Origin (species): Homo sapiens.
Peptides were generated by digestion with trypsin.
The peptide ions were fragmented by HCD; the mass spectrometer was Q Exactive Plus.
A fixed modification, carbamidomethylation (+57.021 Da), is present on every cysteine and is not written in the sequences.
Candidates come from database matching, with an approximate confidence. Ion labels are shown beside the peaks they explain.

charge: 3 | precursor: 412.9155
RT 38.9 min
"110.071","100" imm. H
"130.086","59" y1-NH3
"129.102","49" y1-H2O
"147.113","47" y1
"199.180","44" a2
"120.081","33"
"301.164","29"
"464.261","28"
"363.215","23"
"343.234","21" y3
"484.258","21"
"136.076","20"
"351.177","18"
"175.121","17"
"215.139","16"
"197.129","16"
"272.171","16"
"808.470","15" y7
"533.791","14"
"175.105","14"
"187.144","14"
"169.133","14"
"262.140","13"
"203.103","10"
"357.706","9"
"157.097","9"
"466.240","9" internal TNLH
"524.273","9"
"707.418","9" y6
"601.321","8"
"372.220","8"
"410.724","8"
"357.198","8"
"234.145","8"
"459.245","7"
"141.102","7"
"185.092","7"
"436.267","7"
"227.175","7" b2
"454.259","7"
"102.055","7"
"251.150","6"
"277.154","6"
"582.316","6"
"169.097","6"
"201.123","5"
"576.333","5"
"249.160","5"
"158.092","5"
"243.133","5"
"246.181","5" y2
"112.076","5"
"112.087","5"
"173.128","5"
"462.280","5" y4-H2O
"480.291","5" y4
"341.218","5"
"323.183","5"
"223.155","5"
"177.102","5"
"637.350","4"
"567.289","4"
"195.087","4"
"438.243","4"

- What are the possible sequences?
  IITTTNLHPVK
Conf.: very high, 99%

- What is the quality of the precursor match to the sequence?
  m/z calculated: 412.9152. Resulting error: +0.7 ppm.

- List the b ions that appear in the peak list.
  b2.

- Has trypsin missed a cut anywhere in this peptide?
  Count: 0.

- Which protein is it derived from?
  Ankyrin repeat and MYND domain-containing protein 2 (ANKMY2, Q8IV38), residues 167 to 177.